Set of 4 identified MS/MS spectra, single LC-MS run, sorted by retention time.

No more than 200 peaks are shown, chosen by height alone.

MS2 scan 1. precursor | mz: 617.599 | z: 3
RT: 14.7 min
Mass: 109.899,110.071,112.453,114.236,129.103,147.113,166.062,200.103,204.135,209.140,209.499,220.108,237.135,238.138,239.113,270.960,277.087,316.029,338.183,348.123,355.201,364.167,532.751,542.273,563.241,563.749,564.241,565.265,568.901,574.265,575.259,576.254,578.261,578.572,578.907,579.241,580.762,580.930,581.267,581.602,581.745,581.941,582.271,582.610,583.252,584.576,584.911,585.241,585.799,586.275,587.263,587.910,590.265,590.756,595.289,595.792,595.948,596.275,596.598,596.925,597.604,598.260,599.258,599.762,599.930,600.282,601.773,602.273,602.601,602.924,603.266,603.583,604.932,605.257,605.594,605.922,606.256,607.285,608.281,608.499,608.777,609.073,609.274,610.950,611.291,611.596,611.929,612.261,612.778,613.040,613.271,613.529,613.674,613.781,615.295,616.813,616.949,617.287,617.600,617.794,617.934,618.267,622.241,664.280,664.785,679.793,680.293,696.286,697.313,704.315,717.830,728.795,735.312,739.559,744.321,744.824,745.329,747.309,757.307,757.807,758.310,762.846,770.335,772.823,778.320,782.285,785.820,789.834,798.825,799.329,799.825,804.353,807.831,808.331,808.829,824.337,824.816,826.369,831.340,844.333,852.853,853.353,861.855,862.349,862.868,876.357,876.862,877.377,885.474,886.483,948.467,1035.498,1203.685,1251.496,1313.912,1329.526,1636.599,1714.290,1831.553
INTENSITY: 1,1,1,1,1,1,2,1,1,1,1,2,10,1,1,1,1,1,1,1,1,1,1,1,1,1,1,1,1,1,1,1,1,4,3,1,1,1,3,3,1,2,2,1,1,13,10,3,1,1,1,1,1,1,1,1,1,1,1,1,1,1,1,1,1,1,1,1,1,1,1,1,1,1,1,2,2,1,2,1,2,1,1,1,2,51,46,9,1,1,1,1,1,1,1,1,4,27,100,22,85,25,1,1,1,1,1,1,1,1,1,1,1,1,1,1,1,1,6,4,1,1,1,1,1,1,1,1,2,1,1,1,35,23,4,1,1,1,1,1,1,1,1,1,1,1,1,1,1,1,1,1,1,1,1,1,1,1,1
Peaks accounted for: 110.071 is immonium H, 129.103 is y1-H2O, 147.113 is y1, 204.135 is y2, 209.140 is a2, 237.135 is b2, 238.138 is b2 isotope, 239.113 is internal HT, 338.183 is b3, 364.167 is y3, 584.576 is y14^3, 584.911 is y14^3 isotope, 585.241 is y14^3 2nd isotope, 611.596 is p-H2O^3, 611.929 is p-H2O^3 isotope, 612.261 is p-H2O^3 2nd isotope, 617.600 is p^3, 617.934 is p^3 isotope, 618.267 is p^3 2nd isotope, 664.280 is y10^2, 664.785 is y10^2 isotope, 679.793 is b11^2, 680.293 is b11^2 isotope, 728.795 is y11^2, 735.312 is b12-H2O^2, 744.321 is b12^2, 744.824 is b12^2 isotope, 745.329 is b12^2 2nd isotope, 757.307 is y12^2, 757.807 is y12^2 isotope, 758.310 is y12^2 2nd isotope, 782.285 is y6, 798.825 is y13-H2O^2, 799.329 is y13-H2O^2 isotope, 799.825 is y13-H2O^2 2nd isotope, 807.831 is y13^2, 808.331 is y13^2 isotope, 808.829 is y13^2 2nd isotope, 824.337 is b13^2, 844.333 is b14-NH3^2, 876.357 is y14^2, 876.862 is y14^2 isotope
First choice: VHTGERPYEC[+57.0215]EEC[+57.0215]GK - 0.99

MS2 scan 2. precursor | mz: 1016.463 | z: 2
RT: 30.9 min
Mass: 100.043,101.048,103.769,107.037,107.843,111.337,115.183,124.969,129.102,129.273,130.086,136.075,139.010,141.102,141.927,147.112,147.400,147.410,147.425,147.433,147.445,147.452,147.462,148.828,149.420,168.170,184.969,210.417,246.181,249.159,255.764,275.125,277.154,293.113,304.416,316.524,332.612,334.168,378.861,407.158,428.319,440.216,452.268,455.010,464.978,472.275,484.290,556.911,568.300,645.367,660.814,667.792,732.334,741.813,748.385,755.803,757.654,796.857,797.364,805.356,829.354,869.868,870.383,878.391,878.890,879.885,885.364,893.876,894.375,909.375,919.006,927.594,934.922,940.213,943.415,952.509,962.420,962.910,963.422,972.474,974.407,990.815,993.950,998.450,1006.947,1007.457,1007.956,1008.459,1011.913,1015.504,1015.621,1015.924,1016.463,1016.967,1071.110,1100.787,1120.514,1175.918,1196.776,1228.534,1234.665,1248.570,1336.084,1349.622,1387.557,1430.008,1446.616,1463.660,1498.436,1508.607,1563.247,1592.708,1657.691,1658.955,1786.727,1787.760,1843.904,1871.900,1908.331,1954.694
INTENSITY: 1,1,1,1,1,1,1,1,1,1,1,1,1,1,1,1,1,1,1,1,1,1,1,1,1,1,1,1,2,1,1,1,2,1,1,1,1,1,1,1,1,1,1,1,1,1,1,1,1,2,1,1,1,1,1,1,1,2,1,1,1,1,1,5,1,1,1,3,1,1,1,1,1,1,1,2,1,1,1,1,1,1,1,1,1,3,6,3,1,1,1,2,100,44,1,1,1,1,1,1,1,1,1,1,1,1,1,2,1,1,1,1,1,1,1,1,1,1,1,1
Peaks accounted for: 129.102 is y1-H2O, 130.086 is y1-NH3, 136.075 is immonium Y, 147.112 is y1, 246.181 is y2, 249.159 is a2, 277.154 is b2, 293.113 is internal YE, 407.158 is internal YEN, 440.216 is b3, 645.367 is y5, 732.334 is y11^2, 796.857 is y12^2, 797.364 is y12^2 isotope, 829.354 is b12^2, 869.868 is y13-NH3^2, 878.391 is y13^2, 878.890 is y13^2 isotope, 885.364 is b13-NH3^2, 893.876 is b13^2, 894.375 is b13^2 isotope, 934.922 is y14^2, 943.415 is b14^2, 1007.457 is p-H2O^2, 1007.956 is p-NH3^2, 1008.459 is p-NH3^2 isotope, 1016.463 is p^2, 1016.967 is p^2 isotope, 1120.514 is y8, 1248.570 is y9, 1349.622 is y10, 1387.557 is b10, 1463.660 is y11, 1592.708 is y12, 1657.691 is b12, 1786.727 is b13
First choice: YLYENTQC[+57.0215]WERNEVK - 0.99

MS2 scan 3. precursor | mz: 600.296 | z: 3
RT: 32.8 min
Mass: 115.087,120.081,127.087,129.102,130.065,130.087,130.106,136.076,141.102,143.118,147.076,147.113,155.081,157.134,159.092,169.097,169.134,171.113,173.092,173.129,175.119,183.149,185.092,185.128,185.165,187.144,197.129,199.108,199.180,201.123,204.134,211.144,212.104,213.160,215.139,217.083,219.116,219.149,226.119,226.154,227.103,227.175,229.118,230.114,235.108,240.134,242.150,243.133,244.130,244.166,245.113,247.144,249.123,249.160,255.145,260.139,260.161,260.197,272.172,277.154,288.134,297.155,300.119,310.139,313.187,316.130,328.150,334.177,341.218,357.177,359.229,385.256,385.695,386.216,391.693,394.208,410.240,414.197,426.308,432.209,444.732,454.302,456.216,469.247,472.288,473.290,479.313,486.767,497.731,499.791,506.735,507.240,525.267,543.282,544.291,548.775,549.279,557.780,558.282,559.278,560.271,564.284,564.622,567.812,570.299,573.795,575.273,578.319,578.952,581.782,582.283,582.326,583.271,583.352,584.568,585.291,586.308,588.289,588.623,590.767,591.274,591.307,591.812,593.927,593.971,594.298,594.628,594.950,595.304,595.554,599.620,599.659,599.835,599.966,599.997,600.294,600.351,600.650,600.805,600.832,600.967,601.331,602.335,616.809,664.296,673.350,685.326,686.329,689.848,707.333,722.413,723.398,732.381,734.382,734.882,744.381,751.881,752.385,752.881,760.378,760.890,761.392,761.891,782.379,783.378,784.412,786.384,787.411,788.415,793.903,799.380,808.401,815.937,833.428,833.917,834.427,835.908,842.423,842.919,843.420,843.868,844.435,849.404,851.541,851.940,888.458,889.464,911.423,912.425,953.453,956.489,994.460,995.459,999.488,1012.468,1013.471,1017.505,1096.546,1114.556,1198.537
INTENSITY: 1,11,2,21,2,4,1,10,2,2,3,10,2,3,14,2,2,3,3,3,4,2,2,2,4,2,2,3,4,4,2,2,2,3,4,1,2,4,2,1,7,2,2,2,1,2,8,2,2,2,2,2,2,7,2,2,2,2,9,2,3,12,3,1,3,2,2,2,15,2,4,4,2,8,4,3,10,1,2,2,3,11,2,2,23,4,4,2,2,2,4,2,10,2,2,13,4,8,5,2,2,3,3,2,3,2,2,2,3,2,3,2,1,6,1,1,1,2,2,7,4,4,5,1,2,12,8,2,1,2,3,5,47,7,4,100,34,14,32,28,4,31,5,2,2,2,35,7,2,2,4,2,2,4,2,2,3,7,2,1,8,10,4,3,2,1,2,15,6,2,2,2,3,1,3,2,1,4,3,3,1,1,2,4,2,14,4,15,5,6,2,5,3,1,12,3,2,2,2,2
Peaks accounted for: 159.092 is immonium W, 173.129 is internal SL-CO, 175.119 is y1, 183.149 is internal LP-CO, 185.092 is internal PS, 199.108 is internal PE-CO, 201.123 is internal SL, 211.144 is internal LP, 212.104 is internal TQ-H2O, 217.083 is internal ES, 226.119 is internal QP, 227.103 is internal PE, 230.114 is internal TQ, 255.145 is y2-NH3, 260.139 is internal TW-CO, 272.172 is y2, 288.134 is internal TW, 300.119 is internal PSD, 310.139 is internal PET-H2O, 316.130 is internal WE, 328.150 is internal PET, 385.256 is y3, 385.695 is y6-NH3^2, 386.216 is b3, 391.693 is b7^2, 394.208 is y6^2, 414.197 is internal TQPS, 444.732 is y7^2, 456.216 is b8^2, 472.288 is y4, 473.290 is y4 isotope, 497.731 is b9-H2O^2, 506.735 is b9^2, 507.240 is b9^2 isotope, 548.775 is y9-H2O^2, 549.279 is y9-H2O^2 isotope, 557.780 is y9^2, 558.282 is y9^2 isotope, 570.299 is b5, 590.767 is b10-H2O^2, 591.274 is b10-H2O^2 isotope, 594.298 is p-H2O^3, 594.628 is p-H2O^3 isotope, 600.294 is p^3, 664.296 is b11^2, 685.326 is b6, 686.329 is b6 isotope, 707.333 is y12^2, 782.379 is b7, 783.378 is b7 isotope, 787.411 is y6, 788.415 is y6 isotope, 888.458 is y7, 889.464 is y7 isotope, 911.423 is b8, 912.425 is b8 isotope, 994.460 is b9-H2O, 995.459 is b9-H2O isotope, 999.488 is y8-H2O, 1012.468 is b9, 1013.471 is b9 isotope, 1017.505 is y8, 1096.546 is y9-H2O, 1114.556 is y9
First choice: RTQPSDPETWESLPR - 0.99

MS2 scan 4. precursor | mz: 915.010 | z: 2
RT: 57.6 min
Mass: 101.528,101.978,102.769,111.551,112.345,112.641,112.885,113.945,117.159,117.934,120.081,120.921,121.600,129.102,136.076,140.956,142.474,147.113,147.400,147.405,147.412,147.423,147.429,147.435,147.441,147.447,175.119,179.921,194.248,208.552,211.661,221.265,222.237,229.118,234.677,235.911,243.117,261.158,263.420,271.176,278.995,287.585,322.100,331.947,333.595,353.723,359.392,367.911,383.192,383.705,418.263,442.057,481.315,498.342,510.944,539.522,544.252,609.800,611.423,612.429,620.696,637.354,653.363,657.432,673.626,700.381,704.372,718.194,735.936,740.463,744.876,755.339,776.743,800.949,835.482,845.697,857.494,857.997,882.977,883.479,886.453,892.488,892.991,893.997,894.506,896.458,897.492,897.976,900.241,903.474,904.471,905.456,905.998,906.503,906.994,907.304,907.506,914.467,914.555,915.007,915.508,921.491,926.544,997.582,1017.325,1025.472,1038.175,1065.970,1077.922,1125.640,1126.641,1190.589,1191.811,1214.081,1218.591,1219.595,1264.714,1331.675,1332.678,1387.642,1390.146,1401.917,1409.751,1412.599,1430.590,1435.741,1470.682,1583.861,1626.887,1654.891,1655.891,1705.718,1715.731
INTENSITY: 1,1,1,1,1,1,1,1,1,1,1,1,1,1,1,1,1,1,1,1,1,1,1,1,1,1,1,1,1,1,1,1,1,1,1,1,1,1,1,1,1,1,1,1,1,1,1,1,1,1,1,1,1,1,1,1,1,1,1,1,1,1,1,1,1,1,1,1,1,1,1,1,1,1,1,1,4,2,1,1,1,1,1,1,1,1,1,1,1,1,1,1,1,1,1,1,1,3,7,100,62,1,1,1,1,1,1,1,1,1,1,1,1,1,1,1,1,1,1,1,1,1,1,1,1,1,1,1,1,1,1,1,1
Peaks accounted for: 120.081 is immonium F, 175.119 is y1, 229.118 is b2, 271.176 is y2-NH3, 383.192 is b4-H2O, 481.315 is y4-NH3, 498.342 is y4, 609.800 is b10^2, 611.423 is y5, 612.429 is y5 isotope, 704.372 is b6, 740.463 is y6, 800.949 is y13^2, 857.494 is y14^2, 857.997 is y14^2 isotope, 903.474 is b8, 904.471 is b8 isotope, 905.998 is p-H2O^2, 915.007 is p^2, 915.508 is p^2 isotope, 926.544 is y7, 997.582 is y8, 1125.640 is y9, 1126.641 is y9 isotope, 1190.589 is a10, 1218.591 is b10, 1219.595 is b10 isotope, 1264.714 is y10-NH3, 1331.675 is b11, 1332.678 is b11 isotope, 1583.861 is y13-NH3, 1654.891 is b14, 1655.891 is b14 isotope
First choice: DLTAFRQAWELPLLR - 0.99

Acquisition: Conditions of this sample: run type: standard. Frag. method: HCD. The sample consists of synthetic peptides.